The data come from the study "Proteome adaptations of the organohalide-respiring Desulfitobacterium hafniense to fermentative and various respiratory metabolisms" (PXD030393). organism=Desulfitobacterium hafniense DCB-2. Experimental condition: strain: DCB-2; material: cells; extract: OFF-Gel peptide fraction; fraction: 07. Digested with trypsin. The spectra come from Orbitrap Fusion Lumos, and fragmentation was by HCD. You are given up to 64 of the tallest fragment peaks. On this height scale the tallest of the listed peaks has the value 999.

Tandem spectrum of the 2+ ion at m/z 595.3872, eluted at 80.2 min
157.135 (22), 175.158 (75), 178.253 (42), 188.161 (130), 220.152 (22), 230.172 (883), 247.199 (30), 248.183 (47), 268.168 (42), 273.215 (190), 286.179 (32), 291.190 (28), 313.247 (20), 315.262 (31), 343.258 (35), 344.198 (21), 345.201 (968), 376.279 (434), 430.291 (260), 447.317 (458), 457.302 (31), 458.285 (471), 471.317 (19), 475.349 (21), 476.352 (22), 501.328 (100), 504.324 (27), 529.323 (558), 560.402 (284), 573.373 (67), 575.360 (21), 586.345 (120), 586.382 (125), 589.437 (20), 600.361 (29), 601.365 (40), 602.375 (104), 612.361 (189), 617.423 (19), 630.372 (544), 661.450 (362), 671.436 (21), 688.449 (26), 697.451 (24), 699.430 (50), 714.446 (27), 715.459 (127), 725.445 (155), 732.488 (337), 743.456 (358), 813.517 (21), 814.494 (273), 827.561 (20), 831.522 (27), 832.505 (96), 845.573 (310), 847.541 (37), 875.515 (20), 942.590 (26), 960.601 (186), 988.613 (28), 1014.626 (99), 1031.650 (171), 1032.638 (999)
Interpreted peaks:
| m/z | ion |
|---|---|
| 376.279 | y1 +K[TMT6plex] |
| 447.317 | y2 +A |
| 560.402 | y3 +L |
| 661.450 | y4 +T |
| 732.488 | y5 +A |
| 845.573 | y6 +L |
| 345.201 | b1 +[TMT6plex]-D |
| 458.285 | b2 +L |
| 529.323 | b3 +A |
| 630.372 | b4 +T |
| 743.456 | b5 +L |
| 814.494 | b6 +A |
| 715.459 | y5-17 |
| 827.561 | y6-18 |
| 612.361 | b4-18 |
| 725.445 | b5-18 |
| 430.291 | a2 |
| 501.328 | a3 |
| 602.375 | a4 |
| 586.382 | parent-18(2+) |
| 268.168 | int. LAT-18 |
| 286.179 | int. LAT |
| 230.172 | whole tag |
Peptide call: [TMT6plex]-DLATLAK[TMT6plex] (firm)
Modified residues: a TMT 6/10/11-plex tag on the N-terminus and a TMT 6/10/11-plex tag on K7 | Elemental formula: C48[13C]8H98N10[15N]2O15 | Explained intensity: 71% | Protein: Rubrerythrin (Dhaf_4567, B8FWS0) | Position in protein: 141-147 | Neutral mass: 1188.760 Da